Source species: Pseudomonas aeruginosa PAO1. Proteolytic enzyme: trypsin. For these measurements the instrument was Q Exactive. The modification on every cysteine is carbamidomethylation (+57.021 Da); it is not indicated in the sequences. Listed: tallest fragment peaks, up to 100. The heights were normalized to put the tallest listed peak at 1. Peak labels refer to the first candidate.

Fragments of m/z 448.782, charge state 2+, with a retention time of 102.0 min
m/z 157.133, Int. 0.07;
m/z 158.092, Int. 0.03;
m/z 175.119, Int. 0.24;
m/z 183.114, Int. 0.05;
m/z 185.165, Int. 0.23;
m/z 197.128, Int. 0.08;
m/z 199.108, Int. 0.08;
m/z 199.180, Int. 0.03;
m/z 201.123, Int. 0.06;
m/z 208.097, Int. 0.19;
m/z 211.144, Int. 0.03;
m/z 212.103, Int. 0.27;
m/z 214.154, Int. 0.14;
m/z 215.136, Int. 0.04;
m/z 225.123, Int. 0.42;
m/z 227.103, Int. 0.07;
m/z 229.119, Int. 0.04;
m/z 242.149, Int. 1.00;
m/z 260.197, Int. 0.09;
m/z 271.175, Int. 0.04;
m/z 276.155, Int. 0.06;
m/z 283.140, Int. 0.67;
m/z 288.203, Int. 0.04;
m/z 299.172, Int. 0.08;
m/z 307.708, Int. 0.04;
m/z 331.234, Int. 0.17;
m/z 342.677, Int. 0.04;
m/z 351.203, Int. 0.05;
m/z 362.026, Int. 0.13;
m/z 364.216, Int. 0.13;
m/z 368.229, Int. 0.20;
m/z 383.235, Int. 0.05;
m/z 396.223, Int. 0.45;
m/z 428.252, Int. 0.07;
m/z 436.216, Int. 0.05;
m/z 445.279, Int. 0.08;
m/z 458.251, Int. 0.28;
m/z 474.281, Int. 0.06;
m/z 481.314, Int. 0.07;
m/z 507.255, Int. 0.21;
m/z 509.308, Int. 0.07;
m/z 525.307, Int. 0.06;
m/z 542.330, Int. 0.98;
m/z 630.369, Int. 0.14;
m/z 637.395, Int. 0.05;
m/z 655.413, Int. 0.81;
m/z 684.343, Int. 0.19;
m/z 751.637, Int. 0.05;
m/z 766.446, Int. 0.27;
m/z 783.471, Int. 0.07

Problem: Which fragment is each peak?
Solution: 260.197 is y2, 331.234 is y3, 445.279 is y4, 542.330 is y5, 655.413 is y6, 783.471 is y7, 242.149 is b2, 428.252 is y4-NH3, 525.307 is y5-NH3, 766.446 is y7-NH3, 225.123 is b2-NH3, 214.154 is a2, 211.144 is LP internal, 212.103 is PN internal, 283.140 is PNA internal, 299.172 is NAL internal, 396.223 is LPNA internal

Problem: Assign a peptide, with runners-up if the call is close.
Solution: LQLPNALK
Confidence: 99%
Other possibilities: n/a

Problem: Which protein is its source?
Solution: Putative phosphoenolpyruvate synthase regulatory protein (PA1769, Q9I2X0), residues 188 to 195.

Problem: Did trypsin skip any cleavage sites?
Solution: None present.

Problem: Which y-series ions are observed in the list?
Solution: y2, y3, y4, y5, y6 and y7.